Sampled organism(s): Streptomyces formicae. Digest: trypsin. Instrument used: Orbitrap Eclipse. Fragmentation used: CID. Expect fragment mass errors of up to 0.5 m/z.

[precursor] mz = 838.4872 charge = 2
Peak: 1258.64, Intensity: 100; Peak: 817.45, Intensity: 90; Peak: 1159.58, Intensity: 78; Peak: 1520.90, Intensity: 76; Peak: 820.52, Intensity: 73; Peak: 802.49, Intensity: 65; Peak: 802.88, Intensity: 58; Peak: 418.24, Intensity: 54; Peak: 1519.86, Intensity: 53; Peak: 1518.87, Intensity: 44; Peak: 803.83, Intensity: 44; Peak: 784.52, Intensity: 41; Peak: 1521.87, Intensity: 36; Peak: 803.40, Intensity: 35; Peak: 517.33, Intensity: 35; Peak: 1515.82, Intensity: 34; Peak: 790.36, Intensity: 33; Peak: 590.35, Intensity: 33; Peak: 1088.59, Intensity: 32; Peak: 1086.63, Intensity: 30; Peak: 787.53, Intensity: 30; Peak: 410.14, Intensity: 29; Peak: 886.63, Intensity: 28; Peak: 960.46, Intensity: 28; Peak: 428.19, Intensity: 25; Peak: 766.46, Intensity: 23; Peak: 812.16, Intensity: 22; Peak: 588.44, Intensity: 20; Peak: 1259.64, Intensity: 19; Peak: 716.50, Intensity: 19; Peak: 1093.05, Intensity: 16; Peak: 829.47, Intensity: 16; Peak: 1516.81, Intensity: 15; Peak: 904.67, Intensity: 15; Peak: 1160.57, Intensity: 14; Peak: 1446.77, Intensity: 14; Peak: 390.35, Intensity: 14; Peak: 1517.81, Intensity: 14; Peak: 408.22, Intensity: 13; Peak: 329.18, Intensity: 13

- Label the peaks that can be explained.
  590.35 y(5), 790.36 y(7), 960.46 y(9), 1088.59 y(10), 1159.58 y(11), 1258.64 y(12), 418.24 b(1), 517.33 b(2), 588.44 b(3), 716.50 b(4), 787.53 b(5), 886.63 b(6), 1086.63 b(8), 390.35 a(1), 829.47 precursor-H2O(2+), 1160.57 y(11)+i, 1259.64 y(12)+i

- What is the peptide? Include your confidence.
  #1 (+304.21)-LVAQAVAEQLSSR 0.99